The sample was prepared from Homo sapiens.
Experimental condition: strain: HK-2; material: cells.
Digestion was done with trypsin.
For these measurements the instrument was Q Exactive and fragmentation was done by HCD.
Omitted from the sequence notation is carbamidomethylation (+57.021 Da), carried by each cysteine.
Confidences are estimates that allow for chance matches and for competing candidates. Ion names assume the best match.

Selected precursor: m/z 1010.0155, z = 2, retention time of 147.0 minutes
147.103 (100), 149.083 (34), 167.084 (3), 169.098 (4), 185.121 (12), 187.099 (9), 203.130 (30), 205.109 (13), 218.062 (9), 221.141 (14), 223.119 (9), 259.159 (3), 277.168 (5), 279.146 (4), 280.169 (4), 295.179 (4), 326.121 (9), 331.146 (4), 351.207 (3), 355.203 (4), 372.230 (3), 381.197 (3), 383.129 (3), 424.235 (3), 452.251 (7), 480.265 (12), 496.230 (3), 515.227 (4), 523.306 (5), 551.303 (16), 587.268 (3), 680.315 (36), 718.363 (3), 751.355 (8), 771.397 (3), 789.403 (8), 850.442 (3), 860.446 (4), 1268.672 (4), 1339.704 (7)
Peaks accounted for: 326.12 (y2), 496.23 (y4), 680.32 (y6), 751.36 (y7), 169.10 (b2), 551.30 (b5), 850.44 (b8), 1268.67 (b12), 1339.70 (b13), 523.31 (a5), 331.15 (int(LGC)), 355.20 (int(PSLG)), 381.20 (int(PPW)), 480.27 (int(PPWV))
Putative IDs:
1) APPWVPAMGFTLAPSLGCF | 90%
PTMs: only the fixed ones | Molecular formula: C96H139N21O23S2 | Calculated monoisotopic mass: 2017.9794 Da | Error: +18.3 ppm | Share of listed intensity explained: 28% | Bonds covered: 7 of 18 | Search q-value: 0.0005 | Precursor neutral mass: 2018.016 Da